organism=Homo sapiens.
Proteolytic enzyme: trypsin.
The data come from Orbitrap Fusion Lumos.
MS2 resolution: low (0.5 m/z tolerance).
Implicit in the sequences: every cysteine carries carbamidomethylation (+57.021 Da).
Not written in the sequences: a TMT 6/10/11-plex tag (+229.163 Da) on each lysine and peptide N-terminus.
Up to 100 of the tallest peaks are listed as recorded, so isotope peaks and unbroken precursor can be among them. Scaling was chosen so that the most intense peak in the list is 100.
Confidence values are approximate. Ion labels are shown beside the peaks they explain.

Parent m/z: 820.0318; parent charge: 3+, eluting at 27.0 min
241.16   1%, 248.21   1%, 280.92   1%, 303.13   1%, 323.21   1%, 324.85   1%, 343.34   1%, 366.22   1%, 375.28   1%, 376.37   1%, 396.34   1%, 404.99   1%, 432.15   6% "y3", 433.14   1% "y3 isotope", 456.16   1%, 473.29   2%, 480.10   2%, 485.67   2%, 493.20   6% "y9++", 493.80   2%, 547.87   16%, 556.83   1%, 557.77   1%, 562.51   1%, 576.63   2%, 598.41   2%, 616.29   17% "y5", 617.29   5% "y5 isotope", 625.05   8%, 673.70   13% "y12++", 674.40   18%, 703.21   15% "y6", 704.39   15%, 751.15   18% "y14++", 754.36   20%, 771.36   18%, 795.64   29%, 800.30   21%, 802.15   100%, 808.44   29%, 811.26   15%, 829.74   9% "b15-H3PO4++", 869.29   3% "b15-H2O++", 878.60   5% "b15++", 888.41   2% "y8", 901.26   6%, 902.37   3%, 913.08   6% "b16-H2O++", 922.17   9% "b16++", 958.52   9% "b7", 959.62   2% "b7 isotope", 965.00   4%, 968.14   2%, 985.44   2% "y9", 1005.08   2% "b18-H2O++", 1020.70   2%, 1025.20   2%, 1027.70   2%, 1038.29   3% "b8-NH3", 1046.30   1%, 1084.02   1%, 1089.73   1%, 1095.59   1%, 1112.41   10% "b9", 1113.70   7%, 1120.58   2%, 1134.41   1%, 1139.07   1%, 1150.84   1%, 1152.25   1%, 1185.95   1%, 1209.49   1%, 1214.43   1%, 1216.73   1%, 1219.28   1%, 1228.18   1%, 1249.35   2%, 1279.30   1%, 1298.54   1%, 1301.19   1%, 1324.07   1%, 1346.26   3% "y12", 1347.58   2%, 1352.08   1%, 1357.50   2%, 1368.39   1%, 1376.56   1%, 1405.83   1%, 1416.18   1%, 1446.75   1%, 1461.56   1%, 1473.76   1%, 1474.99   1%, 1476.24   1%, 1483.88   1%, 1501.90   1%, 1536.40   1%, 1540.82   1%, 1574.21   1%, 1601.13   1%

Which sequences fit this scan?
GWGQQDGPGPPS[+79.9663]PGQSPSPCR [0.99]